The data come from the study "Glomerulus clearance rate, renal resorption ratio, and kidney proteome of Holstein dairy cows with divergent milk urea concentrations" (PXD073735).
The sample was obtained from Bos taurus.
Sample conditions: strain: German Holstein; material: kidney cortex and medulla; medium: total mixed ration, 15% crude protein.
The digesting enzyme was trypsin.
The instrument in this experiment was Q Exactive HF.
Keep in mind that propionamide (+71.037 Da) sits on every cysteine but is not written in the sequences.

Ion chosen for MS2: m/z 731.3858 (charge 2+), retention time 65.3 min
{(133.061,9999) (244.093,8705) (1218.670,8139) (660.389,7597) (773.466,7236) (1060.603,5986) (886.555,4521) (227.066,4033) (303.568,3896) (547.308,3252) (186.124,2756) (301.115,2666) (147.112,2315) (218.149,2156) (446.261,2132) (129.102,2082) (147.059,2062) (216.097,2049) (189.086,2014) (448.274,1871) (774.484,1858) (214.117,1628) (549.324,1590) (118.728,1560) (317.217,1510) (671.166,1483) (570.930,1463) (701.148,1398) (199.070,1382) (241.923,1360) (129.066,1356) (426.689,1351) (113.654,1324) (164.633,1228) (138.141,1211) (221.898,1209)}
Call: DQGTCLLLTEVAK, probability 0.99
Molecular formula: C62H108N16O22S
Calculated monoisotopic mass: 1460.7545 Da
Error: +1.8 ppm
Explained intensity: 59%
Bond coverage: 11 of 12
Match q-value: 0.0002
Measured neutral mass: 1460.757 Da
Order not fixed by the main ion series: D1-Q2
What each peak is: 147.112 (y1+) | 218.149 (y2+) | 317.217 (y3+) | 446.261 (y4+) | 547.308 (y5+) | 660.389 (y6+) | 773.466 (y7+) | 886.555 (y8+) | 1060.603 (y9+) | 1218.670 (y11+) | 244.093 (b2+) | 301.115 (b3+) | 129.102 (y1-H2O+) | 227.066 (b2-NH3+) | 216.097 (a2+)